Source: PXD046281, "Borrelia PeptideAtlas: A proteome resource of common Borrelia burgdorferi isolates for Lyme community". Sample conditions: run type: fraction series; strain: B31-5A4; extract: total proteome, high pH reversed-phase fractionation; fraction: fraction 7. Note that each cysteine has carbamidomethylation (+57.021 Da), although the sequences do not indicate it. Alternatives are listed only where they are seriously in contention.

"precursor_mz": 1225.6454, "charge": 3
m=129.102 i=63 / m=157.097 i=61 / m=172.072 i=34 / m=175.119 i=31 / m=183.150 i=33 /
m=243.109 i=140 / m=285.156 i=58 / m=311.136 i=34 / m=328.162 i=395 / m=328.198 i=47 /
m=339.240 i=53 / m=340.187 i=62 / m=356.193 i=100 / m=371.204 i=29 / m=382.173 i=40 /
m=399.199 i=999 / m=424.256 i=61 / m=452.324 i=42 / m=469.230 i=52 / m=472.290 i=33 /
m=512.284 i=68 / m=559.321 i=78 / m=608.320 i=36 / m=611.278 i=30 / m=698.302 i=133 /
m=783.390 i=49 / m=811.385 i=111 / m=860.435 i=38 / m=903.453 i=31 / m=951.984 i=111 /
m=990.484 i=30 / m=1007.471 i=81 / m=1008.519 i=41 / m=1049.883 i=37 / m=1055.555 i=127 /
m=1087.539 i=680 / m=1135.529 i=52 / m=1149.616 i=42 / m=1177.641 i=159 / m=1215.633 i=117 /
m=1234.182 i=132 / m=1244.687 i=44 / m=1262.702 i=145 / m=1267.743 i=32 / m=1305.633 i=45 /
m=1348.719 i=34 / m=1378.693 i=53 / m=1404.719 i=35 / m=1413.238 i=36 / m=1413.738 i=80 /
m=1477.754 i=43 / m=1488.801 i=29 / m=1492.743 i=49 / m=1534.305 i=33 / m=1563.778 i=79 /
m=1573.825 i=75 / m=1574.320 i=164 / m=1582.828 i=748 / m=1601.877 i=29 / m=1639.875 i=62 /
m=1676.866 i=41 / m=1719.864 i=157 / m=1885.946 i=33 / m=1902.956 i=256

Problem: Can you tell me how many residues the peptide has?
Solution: 34 amino acid residues.

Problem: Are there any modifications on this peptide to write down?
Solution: Yes, the peptide has acetylation on the N-terminus.

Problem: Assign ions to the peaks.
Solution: 175.119 = y1; 472.290 = y4; 559.321 = y5; 903.453 = y9; 990.484 = y10; 1087.539 = y11; 1215.633 = y12; 1378.693 = y13; 1492.743 = y14; 1563.778 = y15; 1676.866 = y16; 1902.956 = y18; 951.984 = y18 2+; 1008.519 = y19 2+; 1177.641 = y22 2+; 1234.182 = y23 2+; 1348.719 = y25 2+; 1413.238 = y26 2+; 1477.754 = y27 2+; 1534.305 = y28 2+; 1582.828 = y29 2+; 1885.946 = y18-NH3; 1404.719 = y26-NH3 2+; 1573.825 = y29-H2O 2+; 1574.320 = y29-NH3 2+; 172.072 = internal GN; 243.109 = internal GNA; 339.240 = internal PLK; 340.187 = internal PLE; 356.193 = internal GNAI; 452.324 = internal LPLK; 469.230 = internal PLEE; 698.302 = internal PLEEND; 1413.738 = y26 2+ M+1

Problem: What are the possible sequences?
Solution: [Acetyl]-LGNAIPLEENDLPLKLPEIANYKPSGTGESPLSR
Certainty: 0.99

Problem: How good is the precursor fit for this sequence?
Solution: The theoretical value, m/z 1225.6474, yields a relative error of -1.6 ppm.

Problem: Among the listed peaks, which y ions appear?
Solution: y1, y4, y5, y9, y10, y11, y12, y13, y14, y15, y16, y18, y19, y22, y23, y25, y26, y27, y28 and y29.

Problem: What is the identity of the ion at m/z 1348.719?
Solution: m/z 1348.719 is due to y25 2+, that is, the last 25 residues (NDLPLKLPEIANYKPSGTGESPLSR), charge 2+.